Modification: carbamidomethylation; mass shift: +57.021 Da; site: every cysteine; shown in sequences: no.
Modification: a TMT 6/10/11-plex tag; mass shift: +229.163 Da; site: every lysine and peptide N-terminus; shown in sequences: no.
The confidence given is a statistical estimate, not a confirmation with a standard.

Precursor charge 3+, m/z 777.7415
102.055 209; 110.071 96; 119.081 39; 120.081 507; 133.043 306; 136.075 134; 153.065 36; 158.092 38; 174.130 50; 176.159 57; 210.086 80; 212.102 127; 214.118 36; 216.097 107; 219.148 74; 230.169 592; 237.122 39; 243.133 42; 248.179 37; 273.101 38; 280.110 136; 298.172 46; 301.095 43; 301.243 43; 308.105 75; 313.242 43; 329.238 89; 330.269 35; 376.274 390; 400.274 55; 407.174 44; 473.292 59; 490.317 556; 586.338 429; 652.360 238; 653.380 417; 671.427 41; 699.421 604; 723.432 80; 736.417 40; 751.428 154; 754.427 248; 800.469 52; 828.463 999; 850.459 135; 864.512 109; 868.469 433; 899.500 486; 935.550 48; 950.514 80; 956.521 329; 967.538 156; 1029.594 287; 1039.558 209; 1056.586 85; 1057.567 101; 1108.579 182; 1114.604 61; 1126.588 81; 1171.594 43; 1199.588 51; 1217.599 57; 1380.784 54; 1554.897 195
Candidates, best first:
- VADALEAGTCFVNTYNK [confident, 99%]
Molecular formula: C97[13C]8H165N23[15N]2O32S; Precursor error: +1.9 ppm; Bond coverage: 15 of 16; Protein match: 10-formyltetrahydrofolate dehydrogenase (NEMVEDRAFT_v1g200699, A7RQR3); Protein positions: 821-837; Organism: Nematostella vectensis; Observed mass: 2330.203 Da
Matched peaks:
- y1, 376.274
- y2, 490.317
- y3, 653.380
- y4, 754.427
- y5, 868.469
- y6, 967.538
- y7, 1114.604
- b1, 329.238
- b2, 400.274
- b4, 586.338
- b5, 699.421
- b6, 828.463
- b7, 899.500
- b8, 956.521
- b9, 1057.567
- b10, 1217.599
- y2-NH3, 473.292
- y4-H2O, 736.417
- y5-H2O, 850.459
- y6-NH3, 950.514
- b9-H2O, 1039.558
- b10-H2O, 1199.588
- a1, 301.243
- a5, 671.427
- a6, 800.469
- VN internal, 214.118
- NT internal, 216.097
- LE internal, 243.133
- CF-CO internal, 280.110
- CF internal, 308.105
- CFV internal, 407.174
- immonium E, 102.055
- immonium F, 120.081
- immonium C(cam), 133.043
- immonium Y, 136.075
- cleaved tag, 230.169

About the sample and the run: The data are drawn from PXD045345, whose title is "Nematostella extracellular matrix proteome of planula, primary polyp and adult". Derived from Nematostella vectensis. Sample conditions: material: decellularized mesoglea (extracellular matrix). Protease used: trypsin. Instrument used: Q Exactive.